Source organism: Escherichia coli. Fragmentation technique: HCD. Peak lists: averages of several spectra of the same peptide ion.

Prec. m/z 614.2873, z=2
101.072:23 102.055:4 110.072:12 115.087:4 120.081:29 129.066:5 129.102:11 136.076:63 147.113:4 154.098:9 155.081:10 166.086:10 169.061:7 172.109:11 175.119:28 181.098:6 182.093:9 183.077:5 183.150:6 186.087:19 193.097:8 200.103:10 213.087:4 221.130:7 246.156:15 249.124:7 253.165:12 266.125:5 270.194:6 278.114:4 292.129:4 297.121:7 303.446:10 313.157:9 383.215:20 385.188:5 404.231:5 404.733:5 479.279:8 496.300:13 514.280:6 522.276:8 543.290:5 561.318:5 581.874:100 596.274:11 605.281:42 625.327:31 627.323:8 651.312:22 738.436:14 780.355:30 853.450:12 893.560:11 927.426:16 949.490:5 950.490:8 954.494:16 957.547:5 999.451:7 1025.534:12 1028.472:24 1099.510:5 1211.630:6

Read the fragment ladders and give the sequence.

The neutral mass of the precursor (m/z 614.2873, 2+) is 1226.560 Da.

For the y series, read from the C-terminus and start from water plus a proton (19.018):
y1 175.119: +156.101 = R
y2 246.156: +71.037 = A
y4 522.276: +276.120 = a gap consistent with E + F
y5 651.312: +129.036 = E
y6 780.355: +129.043 = E
y7 927.426: +147.071 = F
y8 1028.472: +101.046 = T
y9 1099.510: +71.038 = A
Last y ion to MH+: 128.06 = Q

That gives QATFEE[276.120 Da]AR; these steps do not settle the rest.

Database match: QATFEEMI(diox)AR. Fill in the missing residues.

MI(diox) weighs 276.114, for the gap of 276.120.
Calculated mass 1226.560 Da; observed 1226.560 Da.

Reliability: confident, 99%
What each peak is: 175.12 y1, 246.16 y2, 522.28 y4, 651.31 y5, 780.36 y6, 927.43 y7, 1028.47 y8, 1099.51 y9, 200.10 b2, 182.09 b2-H2O, 183.08 b2-NH3, 101.07 a1, 172.11 a2, 605.28 p-H2O++, 102.06 immonium E, 120.08 immonium F